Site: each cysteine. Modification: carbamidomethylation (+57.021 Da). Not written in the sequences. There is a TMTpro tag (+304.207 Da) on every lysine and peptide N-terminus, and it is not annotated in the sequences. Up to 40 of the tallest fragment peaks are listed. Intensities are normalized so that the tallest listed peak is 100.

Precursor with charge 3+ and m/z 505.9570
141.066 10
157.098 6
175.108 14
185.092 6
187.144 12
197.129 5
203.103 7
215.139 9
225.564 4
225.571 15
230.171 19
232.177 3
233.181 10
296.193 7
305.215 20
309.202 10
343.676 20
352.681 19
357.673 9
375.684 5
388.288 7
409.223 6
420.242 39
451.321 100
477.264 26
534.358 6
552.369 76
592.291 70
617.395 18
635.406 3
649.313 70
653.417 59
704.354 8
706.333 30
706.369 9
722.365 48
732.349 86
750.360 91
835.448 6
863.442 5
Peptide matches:
#1 DGDGTITTK [99%]
Chemical formula: C52[13C]14H112N12[15N]4O23
Intensity explained: 78%
Bond coverage: 8 of 8
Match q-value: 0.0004
Stretches of unproven order: none
Ions assigned:
451.321: y1
750.360: b5
732.349: b5-H2O
552.369: y2
592.291: b3
649.313: b4
653.417: y3
722.365: a5
420.242: b1
477.264: b2
305.215: tag ion
175.108: internal TT-CO
187.144: internal TI-CO
215.139: internal TI
203.103: internal TT
185.092: internal TT-H2O
835.448: a6
534.358: y2-H2O
863.442: b6
197.129: internal TI-H2O
635.406: y3-H2O

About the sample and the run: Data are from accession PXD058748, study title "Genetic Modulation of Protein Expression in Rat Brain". Sample from Rattus norvegicus. Sample conditions: material: whole brain. For digestion, trypsin was used. The instrument in this experiment was Orbitrap Fusion; ions were fragmented by HCD.